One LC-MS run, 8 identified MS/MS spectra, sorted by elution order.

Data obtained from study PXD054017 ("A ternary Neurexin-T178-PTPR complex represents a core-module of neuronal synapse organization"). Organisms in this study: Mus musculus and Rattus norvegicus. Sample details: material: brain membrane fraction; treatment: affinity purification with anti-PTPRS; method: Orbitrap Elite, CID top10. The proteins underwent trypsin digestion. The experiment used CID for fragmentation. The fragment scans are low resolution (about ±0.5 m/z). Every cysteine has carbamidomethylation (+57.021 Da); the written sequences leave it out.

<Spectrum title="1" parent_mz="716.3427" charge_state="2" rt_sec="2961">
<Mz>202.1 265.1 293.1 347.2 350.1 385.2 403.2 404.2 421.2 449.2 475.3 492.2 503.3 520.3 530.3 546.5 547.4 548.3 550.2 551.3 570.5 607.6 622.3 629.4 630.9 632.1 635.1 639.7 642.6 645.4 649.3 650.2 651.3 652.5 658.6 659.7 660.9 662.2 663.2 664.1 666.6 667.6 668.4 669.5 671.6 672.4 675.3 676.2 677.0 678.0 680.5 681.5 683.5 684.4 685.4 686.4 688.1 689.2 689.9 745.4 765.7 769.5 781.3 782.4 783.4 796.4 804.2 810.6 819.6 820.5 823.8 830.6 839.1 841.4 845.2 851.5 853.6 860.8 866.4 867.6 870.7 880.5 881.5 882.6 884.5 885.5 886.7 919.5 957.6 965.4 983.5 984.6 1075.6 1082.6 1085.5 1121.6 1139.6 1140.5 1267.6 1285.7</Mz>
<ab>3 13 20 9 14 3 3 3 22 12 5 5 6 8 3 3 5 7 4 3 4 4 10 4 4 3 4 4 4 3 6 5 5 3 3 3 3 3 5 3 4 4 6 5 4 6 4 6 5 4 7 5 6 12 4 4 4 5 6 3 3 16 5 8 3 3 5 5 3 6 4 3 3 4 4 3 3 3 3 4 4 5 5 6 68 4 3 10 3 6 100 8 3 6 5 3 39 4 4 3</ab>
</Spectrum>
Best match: YEGVVDM(ox)FQTVK (0.99)
Matched intensity: 55%
Fragment ions: a2 = 265.1, b2 = 293.1, y3 = 347.2, b3 = 350.1, a4 = 421.2, b4 = 449.2, y4 = 475.3, a5 = 520.3, b5-H2O = 530.3, b5 = 548.3, y5 = 622.3, y6 = 769.5, a7 = 782.4, y7 = 884.5, y7 13C = 885.5, b8 = 957.6, y8 = 983.5, y8 13C = 984.6, y9 = 1082.6, b9 = 1085.5, y10-H2O = 1121.6, y10 = 1139.6, y10 13C = 1140.5, b11-H2O = 1267.6, b11 = 1285.7

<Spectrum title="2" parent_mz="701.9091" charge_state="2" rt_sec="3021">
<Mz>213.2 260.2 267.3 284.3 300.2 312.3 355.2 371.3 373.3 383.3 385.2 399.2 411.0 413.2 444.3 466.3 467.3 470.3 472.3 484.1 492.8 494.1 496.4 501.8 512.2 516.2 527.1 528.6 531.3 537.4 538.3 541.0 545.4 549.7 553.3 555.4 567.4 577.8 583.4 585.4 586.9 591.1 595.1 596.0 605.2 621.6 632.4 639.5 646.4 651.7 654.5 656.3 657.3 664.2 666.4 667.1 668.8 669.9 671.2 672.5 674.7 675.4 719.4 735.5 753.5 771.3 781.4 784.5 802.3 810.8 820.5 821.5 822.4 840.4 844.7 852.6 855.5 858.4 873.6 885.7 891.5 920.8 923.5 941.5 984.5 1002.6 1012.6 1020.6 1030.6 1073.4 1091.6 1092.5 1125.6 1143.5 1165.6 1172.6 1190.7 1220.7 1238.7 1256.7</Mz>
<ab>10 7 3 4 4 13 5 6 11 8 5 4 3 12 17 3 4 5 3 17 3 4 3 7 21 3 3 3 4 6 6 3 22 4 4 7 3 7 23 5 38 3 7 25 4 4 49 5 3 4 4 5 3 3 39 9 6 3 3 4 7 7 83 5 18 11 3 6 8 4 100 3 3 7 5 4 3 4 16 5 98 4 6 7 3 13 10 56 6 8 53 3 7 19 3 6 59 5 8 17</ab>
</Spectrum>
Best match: IVVAEATSSTALLK (0.99)
Matched intensity: 75%
From protein: Leucine-rich repeat and fibronectin type-III domain-containing protein 5 (Lrfn5, Q8BXA0)
Organism: Mus musculus
Fragment ions: b2 = 213.2, y2 = 260.2, a3 = 284.3, b3 = 312.3, y3 = 373.3, b4 = 383.3, y4 = 444.3, b5 = 512.2, y5 = 545.4, a6 = 555.4, b6 = 583.4, y12-H2O++ = 586.9, y12++ = 596.0, y6 = 632.4, b7-H2O = 666.4, y7 = 719.4, b8-H2O = 753.5, b8 = 771.3, y8 = 820.5, y8 13C = 821.5, b9-H2O = 840.4, b9 = 858.4, y9-H2O = 873.6, y9 = 891.5, b10-H2O = 941.5, y10-H2O or a11 = 1002.6, b11-H2O = 1012.6, y10 = 1020.6, b11 = 1030.6, y11 = 1091.6, y11 13C = 1092.5, b12-H2O = 1125.6, b12 = 1143.5, y12-H2O = 1172.6, y12 = 1190.7, b13-H2O = 1238.7, b13 = 1256.7

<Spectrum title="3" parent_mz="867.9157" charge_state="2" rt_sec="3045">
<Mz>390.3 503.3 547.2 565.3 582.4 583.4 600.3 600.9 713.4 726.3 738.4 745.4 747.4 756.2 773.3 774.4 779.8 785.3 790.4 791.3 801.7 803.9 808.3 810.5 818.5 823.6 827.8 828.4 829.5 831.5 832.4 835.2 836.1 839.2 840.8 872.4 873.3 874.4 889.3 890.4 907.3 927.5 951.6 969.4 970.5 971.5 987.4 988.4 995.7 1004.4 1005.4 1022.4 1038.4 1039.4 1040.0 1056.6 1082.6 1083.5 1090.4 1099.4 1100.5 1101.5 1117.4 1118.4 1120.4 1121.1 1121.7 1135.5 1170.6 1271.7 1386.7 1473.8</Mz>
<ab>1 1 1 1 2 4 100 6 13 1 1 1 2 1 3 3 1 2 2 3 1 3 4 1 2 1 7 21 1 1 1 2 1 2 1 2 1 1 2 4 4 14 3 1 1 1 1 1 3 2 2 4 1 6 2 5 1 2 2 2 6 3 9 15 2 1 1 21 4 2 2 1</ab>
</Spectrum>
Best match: FNSDTNEVDIPLNTR (0.99)
Matched intensity: 69%
Fragment ions: y5-H2O = 582.4, y5-NH3 = 583.4, y5 = 600.3, y6 = 713.4, b7-NH3 = 791.3, b7 = 808.3, y7 = 828.4, y7 13C = 829.5, b8-NH3 = 890.4, b8 = 907.3, y8 = 927.5, b9-NH3 = 1005.4, b9 = 1022.4, y9 = 1056.6, b10-H2O = 1117.4, b10-NH3 = 1118.4, b10 = 1135.5, y10 = 1170.6, y11 = 1271.7

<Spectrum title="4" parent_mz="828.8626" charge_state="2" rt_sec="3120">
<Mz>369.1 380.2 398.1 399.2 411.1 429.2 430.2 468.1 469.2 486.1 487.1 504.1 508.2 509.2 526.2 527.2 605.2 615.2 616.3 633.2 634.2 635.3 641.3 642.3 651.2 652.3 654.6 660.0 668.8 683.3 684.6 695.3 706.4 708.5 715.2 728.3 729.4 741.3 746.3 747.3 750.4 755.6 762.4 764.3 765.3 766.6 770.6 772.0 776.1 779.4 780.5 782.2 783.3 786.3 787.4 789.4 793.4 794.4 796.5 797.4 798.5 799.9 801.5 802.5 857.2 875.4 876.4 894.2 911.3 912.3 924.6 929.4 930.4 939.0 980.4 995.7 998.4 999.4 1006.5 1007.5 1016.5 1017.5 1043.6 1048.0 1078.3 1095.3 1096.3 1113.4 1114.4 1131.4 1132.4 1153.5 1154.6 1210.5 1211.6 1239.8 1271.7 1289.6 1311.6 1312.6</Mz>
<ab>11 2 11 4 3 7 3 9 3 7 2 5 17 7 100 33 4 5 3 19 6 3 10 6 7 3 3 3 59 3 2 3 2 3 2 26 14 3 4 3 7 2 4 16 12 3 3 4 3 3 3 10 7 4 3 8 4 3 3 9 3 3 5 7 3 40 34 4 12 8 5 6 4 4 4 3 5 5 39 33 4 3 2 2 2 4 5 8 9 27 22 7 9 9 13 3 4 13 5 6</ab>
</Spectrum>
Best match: ESETGFMFSDPPGQK (0.99)
Matched intensity: 51%
Fragment ions: b5-H2O = 486.1, b5 = 504.1, y5-H2O = 508.2, y5 = 526.2, y5 13C = 527.2, b6-H2O = 633.2, y6 = 641.3, b6 = 651.2, b6 13C = 652.3, y7 = 728.3, y7 13C = 729.4, b7-H2O or y14++ = 764.3, b7 = 782.2, y8 = 875.4, b8-H2O = 911.3, b8-H2O 13C = 912.3, b8 = 929.4, b8 13C = 930.4, b9-H2O = 998.4, y9 = 1006.5, b9 = 1016.5, b9 13C = 1017.5, b10-H2O = 1113.4, b10 = 1131.4, b10 13C = 1132.4, y10 = 1153.5, y11 = 1210.5, y12 = 1311.6

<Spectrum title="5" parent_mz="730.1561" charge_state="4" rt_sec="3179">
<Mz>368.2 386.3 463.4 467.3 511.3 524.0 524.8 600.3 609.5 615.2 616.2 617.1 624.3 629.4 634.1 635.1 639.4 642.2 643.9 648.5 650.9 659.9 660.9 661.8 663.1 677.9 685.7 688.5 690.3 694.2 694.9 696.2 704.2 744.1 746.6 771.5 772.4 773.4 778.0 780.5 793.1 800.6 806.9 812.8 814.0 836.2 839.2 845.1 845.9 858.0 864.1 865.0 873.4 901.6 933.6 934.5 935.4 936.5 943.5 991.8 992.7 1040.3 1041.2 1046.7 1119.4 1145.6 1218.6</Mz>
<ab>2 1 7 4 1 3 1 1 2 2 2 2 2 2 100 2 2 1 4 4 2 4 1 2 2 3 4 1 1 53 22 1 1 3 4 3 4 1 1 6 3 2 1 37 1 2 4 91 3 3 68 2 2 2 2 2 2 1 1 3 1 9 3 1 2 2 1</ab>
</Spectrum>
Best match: SGALGPPTSAPPTLALVPGGAPARPRPQQR (0.90)
Matched intensity: 53%
From protein: Leucine-rich repeat and fibronectin type III domain-containing protein 1 (Lrfn1, Q2WF71)
Organism: Mus musculus
Fragment ions: b5-H2O = 368.2, b15-H2O++ = 650.9, b15++ = 659.9, y20+++ or y13++ = 694.2, y14++ = 744.1, y15++ = 800.6, y24+++ = 812.8, y16++ = 836.2, y25+++ = 845.1, y26+++ = 864.1, y20++ = 1040.3

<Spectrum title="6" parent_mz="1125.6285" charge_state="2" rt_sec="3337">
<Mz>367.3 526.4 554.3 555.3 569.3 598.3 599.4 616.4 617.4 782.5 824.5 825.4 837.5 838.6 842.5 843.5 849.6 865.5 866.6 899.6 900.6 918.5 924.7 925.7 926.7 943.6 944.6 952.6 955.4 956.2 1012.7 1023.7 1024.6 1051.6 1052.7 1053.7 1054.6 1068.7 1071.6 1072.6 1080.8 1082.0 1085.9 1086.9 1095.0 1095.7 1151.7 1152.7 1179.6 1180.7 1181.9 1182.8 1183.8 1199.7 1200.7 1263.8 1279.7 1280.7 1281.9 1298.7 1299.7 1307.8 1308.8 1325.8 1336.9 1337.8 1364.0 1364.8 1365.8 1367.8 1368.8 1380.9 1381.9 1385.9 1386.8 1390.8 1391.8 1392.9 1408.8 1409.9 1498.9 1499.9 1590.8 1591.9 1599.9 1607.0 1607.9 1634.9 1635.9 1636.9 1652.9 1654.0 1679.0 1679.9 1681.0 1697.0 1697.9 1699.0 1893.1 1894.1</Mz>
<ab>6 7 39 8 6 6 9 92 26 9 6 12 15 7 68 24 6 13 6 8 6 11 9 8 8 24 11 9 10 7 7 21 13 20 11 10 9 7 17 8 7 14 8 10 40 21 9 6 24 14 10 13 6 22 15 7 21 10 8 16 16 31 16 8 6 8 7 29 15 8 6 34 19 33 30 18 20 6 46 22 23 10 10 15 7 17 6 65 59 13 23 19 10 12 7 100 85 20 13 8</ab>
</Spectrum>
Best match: GAVLGRPTLSVQQTPEGSLLAR (0.99)
Matched intensity: 71%
Fragment ions: a6 = 526.4, b6 = 554.3, b6 13C = 555.3, y6-H2O = 598.3, y6-NH3 = 599.4, y6 = 616.4, y6 13C = 617.4, y8-H2O = 824.5, y8-NH3 = 825.4, a9 = 837.5, y8 = 842.5, y8 13C = 843.5, b9 = 865.5, b9 13C = 866.6, a10 = 924.7, y9 = 943.6, y9 13C = 944.6, b10 = 952.6, a11 = 1023.7, b11 = 1051.6, b11 13C = 1052.7, y10 = 1071.6, y10 13C = 1072.6, a12 = 1151.7, b12 = 1179.6, b12 13C = 1180.7, y11 = 1199.7, y11 13C = 1200.7, a13 = 1279.7, y12 = 1298.7, y12 13C = 1299.7, b13 = 1307.8, b13 13C = 1308.8, y13-H2O = 1367.8, a14 = 1380.9, y13 = 1385.9, y13 13C = 1386.8, b14-H2O = 1390.8, b14-NH3 = 1391.8, b14-NH3 13C = 1392.9, b14 = 1408.8, b14 13C = 1409.9, y14 = 1498.9, y14 13C = 1499.9, y15 = 1599.9, b16 = 1634.9, b16 13C = 1635.9, y16-H2O = 1679.0, y16-NH3 = 1679.9, y16-NH3 13C = 1681.0, y16 = 1697.0, y16 13C = 1697.9, y18-NH3 = 1893.1, y18-NH3 13C = 1894.1

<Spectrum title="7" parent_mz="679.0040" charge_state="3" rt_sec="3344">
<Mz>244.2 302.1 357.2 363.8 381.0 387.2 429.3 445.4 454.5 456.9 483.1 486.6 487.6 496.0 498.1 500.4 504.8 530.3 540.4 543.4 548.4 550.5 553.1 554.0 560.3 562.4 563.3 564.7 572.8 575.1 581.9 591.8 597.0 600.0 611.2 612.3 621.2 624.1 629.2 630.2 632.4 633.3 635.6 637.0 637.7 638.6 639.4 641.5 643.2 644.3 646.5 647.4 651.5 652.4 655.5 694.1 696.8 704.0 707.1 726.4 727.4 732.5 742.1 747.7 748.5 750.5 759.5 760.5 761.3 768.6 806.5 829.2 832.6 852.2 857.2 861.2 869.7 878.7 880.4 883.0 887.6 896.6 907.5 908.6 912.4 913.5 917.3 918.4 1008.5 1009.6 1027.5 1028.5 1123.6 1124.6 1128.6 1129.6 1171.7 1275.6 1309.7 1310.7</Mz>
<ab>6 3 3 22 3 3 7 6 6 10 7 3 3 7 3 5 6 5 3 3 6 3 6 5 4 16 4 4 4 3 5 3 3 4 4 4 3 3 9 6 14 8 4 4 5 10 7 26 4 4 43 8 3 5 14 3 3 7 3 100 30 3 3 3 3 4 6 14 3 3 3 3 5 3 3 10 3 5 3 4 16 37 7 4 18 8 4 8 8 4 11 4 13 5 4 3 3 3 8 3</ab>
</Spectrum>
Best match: TVRQFQFTDWPEQGAPK (0.99)
Matched intensity: 62%
Fragment ions: y2 = 244.2, b3 = 357.2, y7++ = 363.8, y8++ = 456.9, y5 = 500.4, b8++ = 504.8, b9++ = 562.4, y6 or y11-H2O++ = 629.2, b5 = 632.4, y11++ = 638.6, b10-H2O++ = 646.5, b10++ = 655.5, y7 = 726.4, y7 13C = 727.4, b6 = 760.5, b6 13C = 761.3, b14++ = 861.2, b15-H2O++ = 887.6, b15++ = 896.6, b7 = 907.5, b7 13C = 908.6, y8 = 912.4, y8 13C = 913.5, y15++ = 918.4, b8 = 1008.5, b8 13C = 1009.6, y9 = 1027.5, y9 13C = 1028.5, b9 = 1123.6, b9 13C = 1124.6, y10 = 1128.6, y10 13C = 1129.6, y11 = 1275.6, b10 = 1309.7, b10 13C = 1310.7

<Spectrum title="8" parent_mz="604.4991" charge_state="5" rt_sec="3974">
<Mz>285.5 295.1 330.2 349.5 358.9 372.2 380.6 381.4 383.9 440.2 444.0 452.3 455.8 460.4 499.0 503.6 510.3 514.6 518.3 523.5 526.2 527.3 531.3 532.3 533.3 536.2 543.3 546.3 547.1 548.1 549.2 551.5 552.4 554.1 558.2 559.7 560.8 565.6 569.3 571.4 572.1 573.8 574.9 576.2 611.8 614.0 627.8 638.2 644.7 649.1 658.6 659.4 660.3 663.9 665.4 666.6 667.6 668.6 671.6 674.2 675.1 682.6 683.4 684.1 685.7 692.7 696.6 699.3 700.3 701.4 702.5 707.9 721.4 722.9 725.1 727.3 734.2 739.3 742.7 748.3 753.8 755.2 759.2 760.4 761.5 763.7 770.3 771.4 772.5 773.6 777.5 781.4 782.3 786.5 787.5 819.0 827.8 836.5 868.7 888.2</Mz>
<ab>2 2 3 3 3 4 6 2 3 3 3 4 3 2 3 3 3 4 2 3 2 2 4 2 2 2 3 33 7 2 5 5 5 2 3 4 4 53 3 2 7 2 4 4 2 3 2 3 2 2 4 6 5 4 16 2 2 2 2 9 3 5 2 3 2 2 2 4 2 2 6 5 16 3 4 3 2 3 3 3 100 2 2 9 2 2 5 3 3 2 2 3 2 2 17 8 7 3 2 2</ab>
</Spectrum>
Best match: RINFQTPGMLSHPPIPITDMAEHMER (0.99)
Matched intensity: 40%
Fragment ions: b4 = 531.3, b4 13C = 532.3, y14+++ = 546.3, b5 = 659.4, y11++ = 665.4, y19+++ = 721.4, y20+++ = 753.8, b6 = 760.4, b6 13C = 761.5, y21+++ = 787.5, y14++ = 819.0